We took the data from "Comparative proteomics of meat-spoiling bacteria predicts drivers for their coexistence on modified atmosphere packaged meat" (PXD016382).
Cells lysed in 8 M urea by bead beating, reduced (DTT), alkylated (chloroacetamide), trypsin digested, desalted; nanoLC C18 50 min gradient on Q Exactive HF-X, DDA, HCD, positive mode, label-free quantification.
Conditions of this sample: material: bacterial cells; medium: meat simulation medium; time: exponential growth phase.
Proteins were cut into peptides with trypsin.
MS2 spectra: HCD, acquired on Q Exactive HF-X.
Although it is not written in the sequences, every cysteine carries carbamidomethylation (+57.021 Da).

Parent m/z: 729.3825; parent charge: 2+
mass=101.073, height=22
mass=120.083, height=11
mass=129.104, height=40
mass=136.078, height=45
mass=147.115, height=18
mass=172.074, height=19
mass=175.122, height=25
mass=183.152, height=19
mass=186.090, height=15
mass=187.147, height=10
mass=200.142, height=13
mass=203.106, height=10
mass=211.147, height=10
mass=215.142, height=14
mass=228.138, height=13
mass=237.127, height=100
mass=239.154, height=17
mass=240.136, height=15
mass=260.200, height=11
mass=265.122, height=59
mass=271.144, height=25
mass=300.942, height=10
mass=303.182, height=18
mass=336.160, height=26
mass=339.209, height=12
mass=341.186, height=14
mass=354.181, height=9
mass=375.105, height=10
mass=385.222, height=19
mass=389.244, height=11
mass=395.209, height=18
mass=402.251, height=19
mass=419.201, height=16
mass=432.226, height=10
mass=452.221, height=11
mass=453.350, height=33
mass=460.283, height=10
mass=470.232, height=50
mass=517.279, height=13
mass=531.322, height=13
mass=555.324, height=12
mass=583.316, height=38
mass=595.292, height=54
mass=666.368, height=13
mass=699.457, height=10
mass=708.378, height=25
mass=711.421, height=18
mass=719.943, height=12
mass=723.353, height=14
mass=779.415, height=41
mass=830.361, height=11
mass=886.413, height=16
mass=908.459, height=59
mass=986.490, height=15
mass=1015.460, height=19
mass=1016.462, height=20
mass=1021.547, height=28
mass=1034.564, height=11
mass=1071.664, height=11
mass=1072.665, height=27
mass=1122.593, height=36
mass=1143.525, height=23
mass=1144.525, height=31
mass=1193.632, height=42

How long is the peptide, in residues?
Number of residues: 12.

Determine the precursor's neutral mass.
First m/z − 1.00728, then × 2: 1456.750 Da.

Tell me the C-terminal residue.
R, that is, arginine.

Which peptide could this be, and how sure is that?
TYATLEAIYEQR
Conf.: 90%
Next best: none close

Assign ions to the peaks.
{"237.13": "a2", "265.12": "b2", "908.46": "y7", "595.29": "y4", "136.08": "Imm-Y", "1193.63": "y10", "779.42": "y6", "1122.59": "y9", "1021.55": "y8", "336.16": "b3", "175.12": "y1", "708.38": "y5", "101.07": "Imm-Q", "303.18": "y2", "419.20": "b4-H2O", "215.14": "int TL", "187.15": "int TL-CO", "432.23": "y3"}

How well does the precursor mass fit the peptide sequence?
m/z calculated: 729.3672. Resulting error: +21.0 ppm.

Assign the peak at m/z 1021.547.
What appears at m/z 1021.547 is y8, namely the last 8 residues (LEAIYEQR), charge 1+.

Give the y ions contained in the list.
y1, y2, y3, y4, y5, y6, y7, y8, y9 and y10.